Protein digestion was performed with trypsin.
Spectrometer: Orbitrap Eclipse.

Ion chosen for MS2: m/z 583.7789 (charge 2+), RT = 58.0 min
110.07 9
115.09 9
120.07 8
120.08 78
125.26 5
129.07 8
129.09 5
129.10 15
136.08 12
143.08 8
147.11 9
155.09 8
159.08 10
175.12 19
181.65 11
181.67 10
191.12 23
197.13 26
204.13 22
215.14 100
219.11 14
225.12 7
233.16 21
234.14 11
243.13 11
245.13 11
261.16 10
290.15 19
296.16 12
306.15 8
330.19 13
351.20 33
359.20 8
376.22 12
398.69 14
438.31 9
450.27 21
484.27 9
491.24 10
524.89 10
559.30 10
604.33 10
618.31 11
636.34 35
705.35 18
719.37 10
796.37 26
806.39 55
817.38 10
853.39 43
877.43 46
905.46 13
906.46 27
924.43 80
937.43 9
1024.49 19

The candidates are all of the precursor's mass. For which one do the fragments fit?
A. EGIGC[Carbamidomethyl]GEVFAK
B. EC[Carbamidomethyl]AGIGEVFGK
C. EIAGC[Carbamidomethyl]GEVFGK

Candidate C, EIAGC[Carbamidomethyl]GEVFGK.

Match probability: 99%
Fragment ions:
| m/z | ion |
|---|---|
| 120.08 | imm(F) |
| 129.07 | internal-AG |
| 129.10 | y(1)-H2O |
| 147.11 | y(1) |
| 204.13 | y(2) |
| 215.14 | a(2) |
| 225.12 | b(2)-H2O |
| 243.13 | b(2) |
| 296.16 | b(3)-H2O |
| 351.20 | y(3) |
| 398.69 | y(7)^2+ |
| 450.27 | y(4) |
| 636.34 | y(6) |
| 796.37 | y(7) |
| 853.39 | y(8) |
| 924.43 | y(9) |